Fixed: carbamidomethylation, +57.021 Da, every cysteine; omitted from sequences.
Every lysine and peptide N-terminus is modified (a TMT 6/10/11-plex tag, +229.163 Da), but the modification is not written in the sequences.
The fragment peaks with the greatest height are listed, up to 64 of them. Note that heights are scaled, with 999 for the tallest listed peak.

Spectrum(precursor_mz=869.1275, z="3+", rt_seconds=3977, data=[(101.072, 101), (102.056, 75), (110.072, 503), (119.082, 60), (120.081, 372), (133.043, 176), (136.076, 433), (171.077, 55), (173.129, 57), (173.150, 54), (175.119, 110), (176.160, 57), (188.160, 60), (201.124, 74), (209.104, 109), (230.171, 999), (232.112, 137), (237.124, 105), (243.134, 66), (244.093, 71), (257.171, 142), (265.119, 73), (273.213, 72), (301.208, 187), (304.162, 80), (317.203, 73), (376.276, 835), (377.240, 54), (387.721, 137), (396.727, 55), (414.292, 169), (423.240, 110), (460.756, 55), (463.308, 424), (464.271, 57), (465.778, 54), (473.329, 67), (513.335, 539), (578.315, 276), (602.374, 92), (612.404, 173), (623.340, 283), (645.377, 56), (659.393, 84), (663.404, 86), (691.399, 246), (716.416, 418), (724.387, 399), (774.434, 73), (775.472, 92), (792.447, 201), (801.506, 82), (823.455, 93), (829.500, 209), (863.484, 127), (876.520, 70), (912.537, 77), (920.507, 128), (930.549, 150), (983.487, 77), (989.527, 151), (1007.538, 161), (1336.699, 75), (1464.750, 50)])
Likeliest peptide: SFNLTAGSLESTEYTYVHK
Confidence in the match: confident
PTMs: only the fixed ones
Explained intensity: 58%
Cleavages seen: 14 of 18
From protein: Pyridoxal-dependent decarboxylase domain-containing protein 1 (Pdxdc1, Q99K01)
Species: Mus musculus
Measured neutral mass: 2604.361 Da
Order not fixed by the main ion series: L9-S11, T12-Y14
Fragment matches: immonium E at 102.056, immonium H at 110.072, immonium F at 120.081, immonium Y at 136.076, internal-SL-CO at 173.129, internal-SL at 201.124, tag ion at 230.171, internal-YT-CO at 237.124, internal-LE at 243.134, y2++ at 257.171, internal-YT at 265.119, b1 at 317.203, y1 at 376.276, b2 at 464.271, y2 at 513.335, b3 at 578.315, y3 at 612.404, a4 at 663.404, b4 at 691.399, b5-H2O at 774.434, y4 at 775.472, b5 at 792.447, b6 at 863.484, y5 at 876.520, b7 at 920.507, b8-H2O at 989.527, b8 at 1007.538, b11 at 1336.699

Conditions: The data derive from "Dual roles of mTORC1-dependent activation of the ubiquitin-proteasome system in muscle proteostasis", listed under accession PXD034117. Organism: Mus musculus. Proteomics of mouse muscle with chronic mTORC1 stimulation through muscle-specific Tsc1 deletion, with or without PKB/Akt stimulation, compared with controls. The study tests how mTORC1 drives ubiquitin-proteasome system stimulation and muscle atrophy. Sample details: material: skeletal muscle. Enzyme used for proteolysis: trypsin. Which instrument? Q Exactive HF.